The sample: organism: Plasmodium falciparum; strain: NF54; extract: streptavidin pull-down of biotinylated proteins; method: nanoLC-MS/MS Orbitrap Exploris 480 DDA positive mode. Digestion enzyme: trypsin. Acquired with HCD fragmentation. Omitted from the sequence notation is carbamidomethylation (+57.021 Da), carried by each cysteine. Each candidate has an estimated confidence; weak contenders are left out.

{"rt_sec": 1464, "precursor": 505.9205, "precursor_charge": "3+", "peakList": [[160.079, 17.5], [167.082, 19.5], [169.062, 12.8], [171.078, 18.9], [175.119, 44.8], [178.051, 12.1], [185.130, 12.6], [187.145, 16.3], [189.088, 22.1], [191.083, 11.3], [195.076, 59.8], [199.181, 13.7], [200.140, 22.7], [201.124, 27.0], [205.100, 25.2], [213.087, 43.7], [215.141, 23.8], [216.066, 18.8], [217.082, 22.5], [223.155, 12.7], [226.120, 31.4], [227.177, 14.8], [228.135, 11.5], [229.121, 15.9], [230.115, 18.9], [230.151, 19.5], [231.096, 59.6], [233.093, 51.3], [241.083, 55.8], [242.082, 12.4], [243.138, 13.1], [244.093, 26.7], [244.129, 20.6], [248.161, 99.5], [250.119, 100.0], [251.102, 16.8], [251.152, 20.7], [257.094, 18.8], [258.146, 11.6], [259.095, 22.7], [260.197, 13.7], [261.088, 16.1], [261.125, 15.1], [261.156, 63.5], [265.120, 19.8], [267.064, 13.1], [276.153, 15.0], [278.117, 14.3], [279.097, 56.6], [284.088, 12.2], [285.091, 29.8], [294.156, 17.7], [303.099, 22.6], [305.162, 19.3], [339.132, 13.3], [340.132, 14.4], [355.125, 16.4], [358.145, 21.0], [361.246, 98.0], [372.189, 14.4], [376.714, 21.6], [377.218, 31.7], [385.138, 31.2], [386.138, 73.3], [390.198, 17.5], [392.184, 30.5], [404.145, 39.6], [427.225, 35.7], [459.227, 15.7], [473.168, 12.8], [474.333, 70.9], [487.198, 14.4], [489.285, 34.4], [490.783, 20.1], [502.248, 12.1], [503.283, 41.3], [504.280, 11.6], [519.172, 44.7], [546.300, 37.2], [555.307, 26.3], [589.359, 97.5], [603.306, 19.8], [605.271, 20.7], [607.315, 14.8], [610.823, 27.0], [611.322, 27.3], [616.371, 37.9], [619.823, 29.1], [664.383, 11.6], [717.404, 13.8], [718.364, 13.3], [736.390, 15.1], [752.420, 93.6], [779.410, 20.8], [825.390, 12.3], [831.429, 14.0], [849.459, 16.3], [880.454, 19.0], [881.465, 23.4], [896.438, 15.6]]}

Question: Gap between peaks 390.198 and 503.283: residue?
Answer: For a gap of 113.085, the match is leucine or isoleucine (L/I), with residue mass 113.084.

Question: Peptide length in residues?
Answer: Peptide length = 12 residues.

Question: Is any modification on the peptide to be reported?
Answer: No modification to report.

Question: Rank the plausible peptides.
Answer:
1. NYEENIHILENK, 0.99

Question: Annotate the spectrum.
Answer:
- 243.14: y4-18(2+)
- 244.13: y2-17
- 250.12: a2
- 261.09: b2-17
- 261.16: y2
- 278.12: b2
- 372.19: y3-18
- 377.22: y6(2+)
- 390.20: y3
- 490.78: y8(2+)
- 503.28: y4
- 519.17: b4-17
- 546.30: y9-18(2+)
- 555.31: y9(2+)
- 610.82: y10-18(2+)
- 611.32: y10-18(2+) M+1
- 616.37: y5
- 619.82: y10(2+)
- 736.39: y6-17
Apparently also in the isolation window: EEYDILTK, charge 2, m/z 505.76; its peaks: y2 248.16, b2 259.10, y3 361.25, y4 474.33, y5 589.36, y6 752.42, y7 881.47